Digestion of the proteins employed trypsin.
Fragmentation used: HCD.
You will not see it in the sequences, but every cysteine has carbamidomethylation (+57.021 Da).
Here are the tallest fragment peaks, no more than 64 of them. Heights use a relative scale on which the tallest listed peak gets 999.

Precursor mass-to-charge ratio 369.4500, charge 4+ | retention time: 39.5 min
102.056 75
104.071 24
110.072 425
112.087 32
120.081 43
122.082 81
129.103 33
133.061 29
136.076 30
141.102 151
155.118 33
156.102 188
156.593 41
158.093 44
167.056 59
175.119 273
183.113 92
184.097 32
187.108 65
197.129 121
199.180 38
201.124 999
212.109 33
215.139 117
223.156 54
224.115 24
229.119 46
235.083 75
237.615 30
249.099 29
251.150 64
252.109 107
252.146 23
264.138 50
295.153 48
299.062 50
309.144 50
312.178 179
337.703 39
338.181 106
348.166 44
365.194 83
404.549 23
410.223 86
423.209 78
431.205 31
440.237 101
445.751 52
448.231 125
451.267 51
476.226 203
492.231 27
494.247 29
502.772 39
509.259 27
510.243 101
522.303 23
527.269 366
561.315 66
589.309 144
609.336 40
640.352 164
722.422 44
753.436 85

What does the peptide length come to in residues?
The peptide is 12 residues long.

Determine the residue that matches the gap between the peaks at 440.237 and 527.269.
The step is 87.032; serine (S) has residue mass 87.032 and matches it.

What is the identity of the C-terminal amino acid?
Arginine, symbol R.

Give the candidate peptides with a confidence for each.
DIELNHLISQHR, 0.99

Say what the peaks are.
m/z 102.056: imm(E)
m/z 110.072: imm(H)
m/z 112.087: imm(R-NH3)
m/z 156.593: y(2)²⁺
m/z 158.093: y(1)-NH3
m/z 175.119: y(1)
m/z 201.124: a(2)
m/z 212.109: y(3)-NH3²⁺
m/z 223.156: int(HL-CO)
m/z 224.115: int(NH-CO)
m/z 229.119: b(2)
m/z 251.150: int(HL)
m/z 252.109: int(NH)
m/z 264.138: y(4)²⁺
m/z 295.153: y(2)-NH3
m/z 312.178: y(2)
m/z 365.194: precursor-NH3⁴⁺
m/z 423.209: y(3)-NH3
m/z 440.237: y(3)
m/z 445.751: y(7)²⁺
m/z 451.267: int(HLIS)
m/z 502.772: y(8)²⁺
m/z 509.259: y(4)-H2O
m/z 510.243: y(4)-NH3
m/z 527.269: y(4)
m/z 640.352: y(5)
m/z 753.436: y(6)